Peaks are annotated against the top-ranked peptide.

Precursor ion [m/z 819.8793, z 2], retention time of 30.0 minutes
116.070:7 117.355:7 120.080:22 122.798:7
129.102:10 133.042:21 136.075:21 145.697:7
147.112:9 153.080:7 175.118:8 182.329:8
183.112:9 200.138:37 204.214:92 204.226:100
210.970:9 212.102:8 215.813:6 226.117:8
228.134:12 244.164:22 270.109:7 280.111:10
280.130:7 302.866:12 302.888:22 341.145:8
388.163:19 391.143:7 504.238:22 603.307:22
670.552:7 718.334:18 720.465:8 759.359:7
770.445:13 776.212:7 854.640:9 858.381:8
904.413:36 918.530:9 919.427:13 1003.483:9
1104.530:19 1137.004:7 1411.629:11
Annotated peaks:
ion	m/z
imm F	120.08
y1-18	129.10
imm C(cam)	133.04
y1	147.11
a2	200.14
b2	228.13
b3	388.16
y5	504.24
y6	603.31
y7	718.33
y8	904.41
y9	1003.48
y10	1104.53
y12	1411.63
Shortlist:
1) NIC(cam)FTVWDVGGQDK | near certain, 99%
Modified residues: carbamidomethylation on C3; Precursor mass error: -4.1 ppm; Bond coverage: 9 of 13; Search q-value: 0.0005; Neutral mass: 1637.744 Da

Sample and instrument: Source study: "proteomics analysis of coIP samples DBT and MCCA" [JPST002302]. Species sampled: Mus musculus. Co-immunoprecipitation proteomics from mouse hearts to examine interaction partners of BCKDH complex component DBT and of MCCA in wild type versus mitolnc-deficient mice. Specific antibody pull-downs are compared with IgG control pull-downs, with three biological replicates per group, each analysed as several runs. Sample details: genotype: wild type; treatment: anti-DBT antibody pull-down. Protease: trypsin. Acquisition: HCD on Q Exactive.